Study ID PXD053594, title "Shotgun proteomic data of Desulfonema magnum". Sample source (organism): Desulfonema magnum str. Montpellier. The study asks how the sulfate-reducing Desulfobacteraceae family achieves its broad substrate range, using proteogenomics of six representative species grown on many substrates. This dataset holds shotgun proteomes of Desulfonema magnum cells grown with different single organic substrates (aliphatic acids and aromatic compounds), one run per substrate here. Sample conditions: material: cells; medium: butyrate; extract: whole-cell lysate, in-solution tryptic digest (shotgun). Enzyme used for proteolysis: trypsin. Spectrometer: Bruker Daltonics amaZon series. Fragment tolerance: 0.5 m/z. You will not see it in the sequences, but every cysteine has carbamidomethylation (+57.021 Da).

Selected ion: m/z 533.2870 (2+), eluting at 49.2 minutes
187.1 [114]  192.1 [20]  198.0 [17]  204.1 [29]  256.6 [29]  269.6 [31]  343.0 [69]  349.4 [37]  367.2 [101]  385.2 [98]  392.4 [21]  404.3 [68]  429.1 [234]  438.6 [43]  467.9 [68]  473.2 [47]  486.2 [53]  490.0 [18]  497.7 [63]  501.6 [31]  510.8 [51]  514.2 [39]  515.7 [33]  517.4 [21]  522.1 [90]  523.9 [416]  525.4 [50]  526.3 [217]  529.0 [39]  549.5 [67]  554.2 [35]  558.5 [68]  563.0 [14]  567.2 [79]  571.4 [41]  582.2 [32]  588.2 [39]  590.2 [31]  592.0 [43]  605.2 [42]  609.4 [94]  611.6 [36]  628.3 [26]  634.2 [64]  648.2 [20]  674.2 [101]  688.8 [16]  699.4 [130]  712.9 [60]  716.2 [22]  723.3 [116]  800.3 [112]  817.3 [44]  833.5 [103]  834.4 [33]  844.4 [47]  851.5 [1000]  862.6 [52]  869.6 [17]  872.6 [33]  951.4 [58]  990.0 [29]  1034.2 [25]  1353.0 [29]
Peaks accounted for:
  204.1 y2 +GK
  367.2 y3 +Y
  723.3 y6 +DIQ
  851.5 y7 +Q
  571.4 b5
  699.4 b6 +Q
  862.6 b7 +Y
  554.2 b5-NH3
  844.4 b7-H2O
  187.1 a2 or y2-NH3
  523.9 precursor-H2O^2
Potential peptides:
- TIQDIQYGK [99%]
PTMs: none
Calculated mass: 1064.5502 Da
Precursor mass error: +8.6 ppm
Share of listed intensity explained: 42%
Backbone bonds with an ion: 5 of 8
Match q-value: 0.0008
Source protein: Branched-chain-amino-acid aminotransferase (ilvE, A0A975BVX6)
Species: Desulfonema magnum
Precursor neutral mass: 1064.559 Da
Order not fixed by the main ion series: T1-I2, D4-I5, G8-K9